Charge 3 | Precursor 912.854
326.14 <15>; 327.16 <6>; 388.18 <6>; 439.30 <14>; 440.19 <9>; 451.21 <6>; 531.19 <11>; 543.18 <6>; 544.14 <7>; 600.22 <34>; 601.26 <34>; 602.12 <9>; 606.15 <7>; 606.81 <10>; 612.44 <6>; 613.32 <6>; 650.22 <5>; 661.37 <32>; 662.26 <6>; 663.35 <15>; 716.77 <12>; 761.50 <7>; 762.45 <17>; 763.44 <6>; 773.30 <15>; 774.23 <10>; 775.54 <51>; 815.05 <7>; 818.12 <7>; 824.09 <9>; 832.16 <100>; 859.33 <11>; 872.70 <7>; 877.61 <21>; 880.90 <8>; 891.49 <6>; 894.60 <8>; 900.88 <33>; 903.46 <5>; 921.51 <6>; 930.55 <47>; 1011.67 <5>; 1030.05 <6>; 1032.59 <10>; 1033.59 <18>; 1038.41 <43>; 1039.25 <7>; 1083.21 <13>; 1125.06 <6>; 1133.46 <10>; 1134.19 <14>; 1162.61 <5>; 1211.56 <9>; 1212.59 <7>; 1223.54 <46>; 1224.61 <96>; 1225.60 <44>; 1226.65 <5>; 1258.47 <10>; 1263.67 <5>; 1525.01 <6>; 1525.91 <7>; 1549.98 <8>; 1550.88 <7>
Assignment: (tmtpro)-ILQEAQNLM(ox)ALTNVDTPLK(tmtpro) - 0.90
Monoisotopic mass: 2735.5388 Da
Bond coverage: 10 of 18
Neutral mass: 2735.540 Da
Order not fixed by the main ion series: I1-L2, Q3-A5, Q6-A10, P17-L18
Fragment ions: {"930.55": "b14^2", "1038.41": "b16^2", "661.37": "y3", "877.61": "y5", "762.45": "y4", "773.30": "b11^2", "439.30": "y5^2", "716.77": "b10^2", "859.33": "b5", "531.19": "b2", "824.09": "b12^2", "880.90": "b13^2", "815.05": "b12-H2O^2", "662.26": "y3 isotope", "763.44": "y4 isotope", "451.21": "y1", "921.51": "b14-H2O^2"}

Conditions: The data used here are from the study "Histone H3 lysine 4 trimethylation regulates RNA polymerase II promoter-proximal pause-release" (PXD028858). The sample was prepared from Mus musculus. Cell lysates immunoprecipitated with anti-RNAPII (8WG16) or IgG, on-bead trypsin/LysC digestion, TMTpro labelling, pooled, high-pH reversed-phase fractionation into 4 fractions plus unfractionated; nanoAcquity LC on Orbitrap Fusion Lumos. Recorded for this sample: strain: E14 embryonic stem cells, DPY30-mAID; material: cells; extract: immunoprecipitate; mixed conditions: vehicle (DMSO) 0 h and auxin 8 h; anti-RNA polymerase II and IgG control pull-downs. Peptides were generated by digestion with trypsin. Instrument: Orbitrap Fusion Lumos (fragmentation by CID). Low-resolution MS/MS; allow 0.5 m/z on fragment masses.